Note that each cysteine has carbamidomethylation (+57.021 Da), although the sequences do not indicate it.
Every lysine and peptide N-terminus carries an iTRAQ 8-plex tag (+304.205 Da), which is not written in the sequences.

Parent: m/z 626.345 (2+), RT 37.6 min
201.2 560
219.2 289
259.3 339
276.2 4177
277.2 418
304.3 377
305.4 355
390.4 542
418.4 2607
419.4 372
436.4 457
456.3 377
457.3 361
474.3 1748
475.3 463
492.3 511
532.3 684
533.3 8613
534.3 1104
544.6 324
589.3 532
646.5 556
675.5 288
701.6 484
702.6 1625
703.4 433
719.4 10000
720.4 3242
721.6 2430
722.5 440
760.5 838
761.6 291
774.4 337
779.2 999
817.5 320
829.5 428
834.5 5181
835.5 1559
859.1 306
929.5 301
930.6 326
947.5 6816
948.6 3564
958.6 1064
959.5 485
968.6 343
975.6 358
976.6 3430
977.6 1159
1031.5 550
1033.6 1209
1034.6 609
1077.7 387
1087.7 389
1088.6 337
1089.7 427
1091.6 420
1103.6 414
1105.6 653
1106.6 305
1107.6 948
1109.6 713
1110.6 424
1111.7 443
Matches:
#1 LDLNSETR, probability 0.99
PTMs: only the fixed ones; Molecular formula: C45[13C]7H90N15[15N]O19; Calculated mass: 1250.6773 Da; Backbone bonds with an ion: 6 of 7
Explained peaks: y(2) = 276.2, a(1) = 390.4, b(1) = 418.4, b(1) isotope = 419.4, y(4)-H2O = 474.3, y(4) = 492.3, b(2) = 533.3, b(2) isotope = 534.3, y(5)-NH3 = 589.3, b(3) = 646.5, y(6) = 719.4, y(6) isotope = 720.4, b(4) = 760.5, b(4) isotope = 761.6, y(7)-NH3 = 817.5, b(5)-H2O = 829.5, y(7) = 834.5, y(7) isotope = 835.5, b(6)-H2O = 958.6, b(6) = 976.6, b(6) isotope = 977.6, b(7) = 1077.7

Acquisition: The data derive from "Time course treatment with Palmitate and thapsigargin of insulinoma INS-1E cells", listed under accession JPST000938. The analysed material came from Rattus rattus. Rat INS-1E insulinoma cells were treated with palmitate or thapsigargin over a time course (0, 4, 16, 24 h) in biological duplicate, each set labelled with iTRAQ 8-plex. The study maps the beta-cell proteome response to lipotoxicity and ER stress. The sample: material: INS-1E insulinoma cells; strain: INS-1E. Peptides were generated by digestion with trypsin. For these measurements the instrument was LTQ Orbitrap Velos and fragmentation was done by CID. Fragments were measured at unit resolution, so match them within 0.5 m/z.